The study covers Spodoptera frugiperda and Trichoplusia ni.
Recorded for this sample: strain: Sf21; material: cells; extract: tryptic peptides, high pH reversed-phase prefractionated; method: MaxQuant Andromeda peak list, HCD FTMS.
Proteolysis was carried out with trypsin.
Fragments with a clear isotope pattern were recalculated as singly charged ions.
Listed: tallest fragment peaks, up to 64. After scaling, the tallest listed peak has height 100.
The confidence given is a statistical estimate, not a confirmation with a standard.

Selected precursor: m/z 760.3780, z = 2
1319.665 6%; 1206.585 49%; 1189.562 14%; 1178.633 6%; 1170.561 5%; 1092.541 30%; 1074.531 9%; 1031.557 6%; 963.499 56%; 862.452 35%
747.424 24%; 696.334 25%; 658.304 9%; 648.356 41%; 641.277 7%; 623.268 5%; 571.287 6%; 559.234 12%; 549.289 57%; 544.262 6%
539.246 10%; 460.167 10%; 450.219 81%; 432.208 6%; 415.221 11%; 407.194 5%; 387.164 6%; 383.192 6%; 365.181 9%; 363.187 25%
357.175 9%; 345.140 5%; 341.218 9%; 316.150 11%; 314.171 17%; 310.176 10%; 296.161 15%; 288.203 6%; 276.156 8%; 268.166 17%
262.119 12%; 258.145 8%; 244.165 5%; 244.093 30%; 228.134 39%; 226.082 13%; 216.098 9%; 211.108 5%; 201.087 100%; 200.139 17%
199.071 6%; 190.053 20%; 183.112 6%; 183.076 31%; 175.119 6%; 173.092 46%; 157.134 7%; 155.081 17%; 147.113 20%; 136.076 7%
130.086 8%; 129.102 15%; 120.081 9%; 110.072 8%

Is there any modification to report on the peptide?
No, none to report.

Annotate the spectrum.
147.113 -> y1 +K, 276.156 -> y2 +E, 363.187 -> y3 +S, 450.219 -> y4 +S, 549.289 -> y5 +V, 648.356 -> y6 +V, 747.424 -> y7 +V, 862.452 -> y8 +D, 963.499 -> y9 +T, 1092.541 -> y10 +E, 1206.585 -> y11 +N, 1319.665 -> y12 +I, 201.087 -> b2 +EA, 314.171 -> b3 +I, 658.304 -> b6 +NET, 129.102 -> y1-H2O, 130.086 -> y1-NH3, 258.145 -> y2-H2O, 432.208 -> y4-H2O, 1074.531 -> y10-H2O, 1189.562 -> y11-NH3, 183.076 -> b2-H2O, 296.161 -> b3-H2O, 539.246 -> b5-H2O, 641.277 -> b6-NH3, 173.092 -> a2, 200.139 -> int IN-CO, 216.098 -> int NE-CO, 226.082 -> int NE-H2O, 228.134 -> int IN, 244.093 -> int NE, 316.150 -> int TDV, 345.140 -> int NET, 357.175 -> int INE, 415.221 -> int TDVV, 460.167 -> int NETD

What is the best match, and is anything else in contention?
EAINETDVVVSSEK - 99%

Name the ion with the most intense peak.
The signal at m/z 201.087 is annotated b2: the first 2 residues (EA), charge 1+.